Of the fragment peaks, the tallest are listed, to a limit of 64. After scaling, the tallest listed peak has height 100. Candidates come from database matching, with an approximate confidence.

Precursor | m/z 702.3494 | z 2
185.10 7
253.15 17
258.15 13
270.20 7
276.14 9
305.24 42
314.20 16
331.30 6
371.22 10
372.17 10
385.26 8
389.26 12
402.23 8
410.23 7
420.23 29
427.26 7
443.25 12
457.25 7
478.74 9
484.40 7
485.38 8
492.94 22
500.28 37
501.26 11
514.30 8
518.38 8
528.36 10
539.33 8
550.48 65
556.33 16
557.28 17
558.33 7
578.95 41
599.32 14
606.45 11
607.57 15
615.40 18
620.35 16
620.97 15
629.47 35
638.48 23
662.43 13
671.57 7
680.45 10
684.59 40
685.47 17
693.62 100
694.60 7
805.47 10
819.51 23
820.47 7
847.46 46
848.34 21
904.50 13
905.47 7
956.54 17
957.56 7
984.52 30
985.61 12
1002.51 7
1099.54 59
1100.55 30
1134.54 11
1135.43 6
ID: LRDDVTFHDGTK
Probability: 99%
Not ruled out: none close
Modifications: none; Chemical formula: C60H94N18O21; Calculated monoisotopic mass: 1402.6841 Da; Mass error: +0.1 ppm; Backbone bonds with an ion: 9 of 11; Order not fixed by the main ion series: L1-R2, T6-F7
Peaks accounted for:
185.10 7 n/a
253.15 17 b2-17
258.15 13 n/a
270.20 7 b2
276.14 9 n/a
305.24 42 y3
314.20 16 n/a
331.30 6 n/a
371.22 10 n/a
372.17 10 n/a
385.26 8 b3
389.26 12 n/a
402.23 8 y4-18
410.23 7 n/a
420.23 29 y4
427.26 7 n/a
443.25 12 n/a
457.25 7 n/a
478.74 9 n/a
484.40 7 n/a
485.38 8 n/a
492.94 22 b8^2
500.28 37 b4
501.26 11 b4 isotope
514.30 8 n/a
518.38 8 n/a
528.36 10 n/a
539.33 8 y5-18
550.48 65 b9^2
556.33 16 n/a
557.28 17 y5
558.33 7 y5 isotope
578.95 41 b10^2
599.32 14 b5
606.45 11 n/a
607.57 15 n/a
615.40 18 n/a
620.35 16 n/a
620.97 15 n/a
629.47 35 b11^2
638.48 23 n/a
662.43 13 n/a
671.57 7 n/a
680.45 10 n/a
684.59 40 n/a
685.47 17 n/a
693.62 100 precursor-18^2
694.60 7 n/a
805.47 10 y7
819.51 23 a7
820.47 7 n/a
847.46 46 b7
848.34 21 b7 isotope
904.50 13 y8
905.47 7 y8 isotope
956.54 17 a8
957.56 7 n/a
984.52 30 b8
985.61 12 b8 isotope
1002.51 7 y9-17
1099.54 59 b9
1100.55 30 b9 isotope
1134.54 11 y10
1135.43 6 y10 isotope

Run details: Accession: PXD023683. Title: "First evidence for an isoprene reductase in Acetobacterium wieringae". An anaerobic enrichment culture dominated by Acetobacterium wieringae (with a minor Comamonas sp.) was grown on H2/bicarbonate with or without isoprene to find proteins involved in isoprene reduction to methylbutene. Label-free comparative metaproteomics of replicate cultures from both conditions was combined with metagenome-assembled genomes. Experimental condition: organism: enrichment culture (Acetobacterium wieringae and Comamonas sp.); material: cells; medium: H2/bicarbonate minimal medium; treatment: isoprene; time: 10 days. Proteins were proteolysed with trypsin. Mass spectrometer: Orbitrap Fusion Lumos. Fragmentation method: HCD. The fragment scans are low resolution (about ±0.5 m/z).